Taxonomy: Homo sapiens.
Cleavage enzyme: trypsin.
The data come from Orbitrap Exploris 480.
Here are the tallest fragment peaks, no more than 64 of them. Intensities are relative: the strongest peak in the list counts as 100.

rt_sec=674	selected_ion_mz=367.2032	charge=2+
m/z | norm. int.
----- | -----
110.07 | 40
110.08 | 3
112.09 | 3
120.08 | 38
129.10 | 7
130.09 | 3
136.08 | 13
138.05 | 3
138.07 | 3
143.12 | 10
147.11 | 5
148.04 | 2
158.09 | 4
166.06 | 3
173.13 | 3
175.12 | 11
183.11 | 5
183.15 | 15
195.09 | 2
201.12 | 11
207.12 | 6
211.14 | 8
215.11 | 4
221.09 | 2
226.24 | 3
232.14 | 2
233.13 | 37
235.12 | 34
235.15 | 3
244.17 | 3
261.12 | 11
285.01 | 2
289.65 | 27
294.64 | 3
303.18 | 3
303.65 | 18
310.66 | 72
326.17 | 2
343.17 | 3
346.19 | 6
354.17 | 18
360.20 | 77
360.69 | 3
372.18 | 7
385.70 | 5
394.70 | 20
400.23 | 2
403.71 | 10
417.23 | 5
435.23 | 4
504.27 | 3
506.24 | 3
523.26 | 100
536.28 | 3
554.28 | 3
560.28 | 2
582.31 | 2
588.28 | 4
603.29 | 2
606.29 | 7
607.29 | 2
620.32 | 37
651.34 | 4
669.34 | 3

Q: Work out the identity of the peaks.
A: 112.09: imm R-NH3; 136.08: imm Y; 158.09: y_1-NH3; 175.12: y_1; 183.15: a_2; 211.14: b_2; 215.11: y_2-NH3; 232.14: y_2; 233.13: PY-CO internal; 261.12: PY internal; 303.18: y_3; 310.66: y_6++; 343.17: y_4-NH3; 360.20: y_4; 506.24: y_5-NH3; 523.26: y_5; 603.29: y_6-NH3; 620.32: y_6

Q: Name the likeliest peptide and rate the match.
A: LPYGAGR, secure

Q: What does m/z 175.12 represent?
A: The ion observed at m/z 175.12 is y_1. It represents the last residue (R), charge 1+.

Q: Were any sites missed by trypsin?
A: None were missed.